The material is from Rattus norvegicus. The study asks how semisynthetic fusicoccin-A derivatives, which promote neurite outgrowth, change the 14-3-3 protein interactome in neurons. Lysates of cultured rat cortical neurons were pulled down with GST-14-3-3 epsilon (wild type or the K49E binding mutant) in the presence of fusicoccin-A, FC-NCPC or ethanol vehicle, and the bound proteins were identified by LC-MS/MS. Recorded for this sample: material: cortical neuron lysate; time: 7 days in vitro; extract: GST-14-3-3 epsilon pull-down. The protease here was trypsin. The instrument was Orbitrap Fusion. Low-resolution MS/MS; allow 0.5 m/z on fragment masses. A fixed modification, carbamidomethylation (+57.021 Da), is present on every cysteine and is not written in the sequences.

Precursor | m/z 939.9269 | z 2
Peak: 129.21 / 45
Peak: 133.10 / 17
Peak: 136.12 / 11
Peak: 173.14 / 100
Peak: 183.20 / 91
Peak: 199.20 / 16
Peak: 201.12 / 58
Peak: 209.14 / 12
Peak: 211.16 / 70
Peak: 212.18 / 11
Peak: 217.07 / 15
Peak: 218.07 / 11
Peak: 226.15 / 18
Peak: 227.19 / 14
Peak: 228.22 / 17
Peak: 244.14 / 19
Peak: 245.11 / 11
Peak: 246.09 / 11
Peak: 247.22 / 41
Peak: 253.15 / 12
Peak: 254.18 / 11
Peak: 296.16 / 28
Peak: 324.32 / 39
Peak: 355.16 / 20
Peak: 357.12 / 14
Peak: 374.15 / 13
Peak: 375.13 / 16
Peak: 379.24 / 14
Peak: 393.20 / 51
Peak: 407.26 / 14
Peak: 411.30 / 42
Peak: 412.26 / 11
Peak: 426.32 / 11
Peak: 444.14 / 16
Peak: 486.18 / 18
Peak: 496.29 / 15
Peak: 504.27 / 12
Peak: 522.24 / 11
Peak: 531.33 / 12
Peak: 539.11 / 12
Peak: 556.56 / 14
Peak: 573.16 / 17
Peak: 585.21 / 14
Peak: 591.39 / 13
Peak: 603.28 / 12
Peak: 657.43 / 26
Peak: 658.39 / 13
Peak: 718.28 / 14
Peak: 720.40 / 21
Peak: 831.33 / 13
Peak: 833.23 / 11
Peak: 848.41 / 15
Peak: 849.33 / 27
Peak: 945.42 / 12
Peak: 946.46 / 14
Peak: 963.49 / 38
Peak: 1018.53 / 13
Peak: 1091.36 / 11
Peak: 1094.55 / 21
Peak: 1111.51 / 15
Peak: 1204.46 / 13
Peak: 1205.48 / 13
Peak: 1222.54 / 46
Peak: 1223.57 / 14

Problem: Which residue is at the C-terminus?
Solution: Aspartate, i.e. D.

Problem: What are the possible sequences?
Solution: MDKSEEENMQPLLSLD, 0.99

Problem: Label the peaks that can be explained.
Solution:
  247.22 y(2)
  375.13 b(3)
  591.39 b(5)
  657.43 y(6)
  658.39 y(6) 13C
  720.40 b(6)
  831.33 b(7)-H2O
  849.33 b(7)
  945.42 b(8)-H2O
  946.46 b(8)-NH3
  963.49 b(8)
  1094.55 b(9)
  1204.46 b(10)-H2O
  1205.48 b(10)-NH3
  1222.54 b(10)
  1223.57 b(10) 13C

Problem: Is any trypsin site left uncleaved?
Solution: Number missed: 1, directly after K3.

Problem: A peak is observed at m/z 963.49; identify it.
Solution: The ion observed at m/z 963.49 is b(8). It represents the first 8 residues (MDKSEEEN), charge 1+.

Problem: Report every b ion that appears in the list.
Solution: b3, b5, b6, b7, b8, b9 and b10.

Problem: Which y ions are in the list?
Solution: y2 and y6.